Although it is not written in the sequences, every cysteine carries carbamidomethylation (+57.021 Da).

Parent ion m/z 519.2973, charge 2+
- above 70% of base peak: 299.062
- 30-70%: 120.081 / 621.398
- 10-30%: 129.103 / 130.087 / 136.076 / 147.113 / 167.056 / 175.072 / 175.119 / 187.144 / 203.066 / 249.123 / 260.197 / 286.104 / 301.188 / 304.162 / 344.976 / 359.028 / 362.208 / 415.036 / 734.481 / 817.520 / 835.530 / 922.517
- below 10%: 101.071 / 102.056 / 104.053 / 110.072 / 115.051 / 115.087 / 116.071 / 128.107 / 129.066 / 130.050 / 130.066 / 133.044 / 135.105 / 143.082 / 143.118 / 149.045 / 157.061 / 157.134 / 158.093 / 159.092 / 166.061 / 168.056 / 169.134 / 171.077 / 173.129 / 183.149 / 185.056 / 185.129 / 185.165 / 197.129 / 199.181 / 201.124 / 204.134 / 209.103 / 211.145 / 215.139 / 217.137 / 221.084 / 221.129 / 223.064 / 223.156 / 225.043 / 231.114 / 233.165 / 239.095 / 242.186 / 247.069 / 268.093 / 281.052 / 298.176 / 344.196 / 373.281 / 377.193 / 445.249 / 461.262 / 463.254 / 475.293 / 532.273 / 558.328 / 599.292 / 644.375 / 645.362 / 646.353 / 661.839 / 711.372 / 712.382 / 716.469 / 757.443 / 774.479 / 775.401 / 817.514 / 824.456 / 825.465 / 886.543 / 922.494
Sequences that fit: {"DSTLTFILK": "99%"}
Modified residues: none; Chemical formula: C48H80N10O15; Calculated mass: 1036.5805 Da; Error: -0.4 ppm; Explained intensity: 39%; Bond coverage: 6 of 8; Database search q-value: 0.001; Taxon: Trypanosoma brucei; Neutral mass: 1036.580 Da; Residues whose order the peaks leave open: D1-S2, T5-F6
Marked peaks:
m/z 120.081: imm. F
m/z 129.103: y1-H2O
m/z 130.087: y1-NH3
m/z 147.113: y1
m/z 175.072: a2
m/z 185.056: b2-H2O
m/z 203.066: b2
m/z 242.186: y2-H2O
m/z 260.197: y2
m/z 286.104: b3-H2O
m/z 344.196: LTF-H2O internal
m/z 362.208: LTF internal
m/z 373.281: y3
m/z 463.254: TLTF internal
m/z 475.293: LTFI internal
m/z 621.398: y5
m/z 716.469: y6-H2O
m/z 734.481: y6
m/z 817.520: y7-H2O
m/z 835.530: y7

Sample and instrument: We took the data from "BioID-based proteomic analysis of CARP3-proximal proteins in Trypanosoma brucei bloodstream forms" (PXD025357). The sample was taken from Trypanosoma brucei. The sample was digested using trypsin. MS instrument: Q Exactive. Note that fragments of known charge are reported as if singly charged.